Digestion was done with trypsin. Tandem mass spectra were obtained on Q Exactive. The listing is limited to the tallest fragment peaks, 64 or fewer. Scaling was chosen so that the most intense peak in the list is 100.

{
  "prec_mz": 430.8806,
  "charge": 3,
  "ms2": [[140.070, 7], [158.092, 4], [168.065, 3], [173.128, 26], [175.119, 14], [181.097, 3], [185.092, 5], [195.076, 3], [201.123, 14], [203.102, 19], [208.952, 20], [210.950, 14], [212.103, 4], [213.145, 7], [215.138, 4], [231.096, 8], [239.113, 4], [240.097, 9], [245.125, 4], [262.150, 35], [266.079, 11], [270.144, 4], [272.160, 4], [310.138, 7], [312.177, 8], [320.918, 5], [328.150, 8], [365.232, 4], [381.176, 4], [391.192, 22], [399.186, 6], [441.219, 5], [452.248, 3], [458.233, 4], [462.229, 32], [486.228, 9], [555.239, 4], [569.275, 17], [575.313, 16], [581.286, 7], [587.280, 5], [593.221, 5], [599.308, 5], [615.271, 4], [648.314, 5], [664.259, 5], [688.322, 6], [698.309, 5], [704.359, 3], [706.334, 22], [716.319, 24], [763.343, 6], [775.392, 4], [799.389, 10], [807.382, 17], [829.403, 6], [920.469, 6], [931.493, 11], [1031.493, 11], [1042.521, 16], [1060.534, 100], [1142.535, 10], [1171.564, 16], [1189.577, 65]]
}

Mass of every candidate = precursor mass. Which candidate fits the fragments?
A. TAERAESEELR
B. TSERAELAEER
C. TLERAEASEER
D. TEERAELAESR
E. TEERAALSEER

D, i.e. TEERAELAESR.

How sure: 99%
Fragment matches:
175.119 y1
262.150 y2
391.192 y3
462.229 y4
575.313 y5
704.359 y6
775.392 y7
931.493 y8
1060.534 y9
1189.577 y10
231.096 b2
587.280 b5
716.319 b6
829.403 b7
158.092 y1-NH3
245.125 y2-NH3
1042.521 y9-H2O
1171.564 y10-H2O
698.309 b6-H2O
203.102 a2
688.322 a6
486.228 int. EERA